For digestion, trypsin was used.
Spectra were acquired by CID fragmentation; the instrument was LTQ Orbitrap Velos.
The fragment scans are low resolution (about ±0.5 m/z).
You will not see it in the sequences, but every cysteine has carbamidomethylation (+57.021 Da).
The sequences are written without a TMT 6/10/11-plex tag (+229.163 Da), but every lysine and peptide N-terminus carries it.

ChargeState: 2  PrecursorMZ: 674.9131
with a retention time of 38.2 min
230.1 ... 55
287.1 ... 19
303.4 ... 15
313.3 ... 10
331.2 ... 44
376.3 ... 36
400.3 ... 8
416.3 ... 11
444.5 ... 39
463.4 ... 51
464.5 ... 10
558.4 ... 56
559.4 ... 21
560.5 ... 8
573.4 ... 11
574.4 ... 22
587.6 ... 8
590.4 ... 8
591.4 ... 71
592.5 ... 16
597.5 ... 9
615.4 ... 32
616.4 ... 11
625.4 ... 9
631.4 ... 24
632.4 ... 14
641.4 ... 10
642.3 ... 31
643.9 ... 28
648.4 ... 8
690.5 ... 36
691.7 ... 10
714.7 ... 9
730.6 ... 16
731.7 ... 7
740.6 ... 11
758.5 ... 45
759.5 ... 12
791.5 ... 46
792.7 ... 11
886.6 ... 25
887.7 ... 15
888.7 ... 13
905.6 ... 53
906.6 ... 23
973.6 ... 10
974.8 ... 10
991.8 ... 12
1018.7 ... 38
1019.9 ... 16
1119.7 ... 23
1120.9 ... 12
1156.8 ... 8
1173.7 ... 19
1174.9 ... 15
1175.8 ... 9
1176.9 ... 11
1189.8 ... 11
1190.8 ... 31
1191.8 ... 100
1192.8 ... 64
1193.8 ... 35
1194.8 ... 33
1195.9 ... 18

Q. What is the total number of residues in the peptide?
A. Length: 8 residues.

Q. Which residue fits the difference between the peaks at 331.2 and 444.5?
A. The gap amounts to 113.3; the matching residue is leucine or isoleucine (L/I) at residue mass 113.1.

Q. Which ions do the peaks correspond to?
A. {"a1": 303.4, "b1": 331.2, "y1": 376.3, "a2": 416.3, "b2": 444.5, "y2": 463.4, "y2 M+1": 464.5, "b3": 558.4, "b3 M+1": 559.4, "y3-H2O": 573.4, "y3-NH3": 574.4, "y3": 591.4, "y3 M+1": 592.5, "b4-H2O": 641.4, "y4": 690.5, "y4 M+1": 691.7, "b5-H2O": 740.6, "b5": 758.5, "b5 M+1": 759.5, "y5": 791.5, "y5 M+1": 792.7, "b6": 886.6, "b6 M+1": 887.7, "y6": 905.6, "y6 M+1": 906.6, "b7": 973.6, "y7": 1018.7, "y7 M+1": 1019.9}

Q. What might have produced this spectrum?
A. TLNTVQSK
Certainty: 0.99
Also possible: none close

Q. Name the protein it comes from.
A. Uncharacterized protein (PECAL_3P28280, A0A8J2SIM1), residues 528 to 535.

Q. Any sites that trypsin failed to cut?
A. Zero.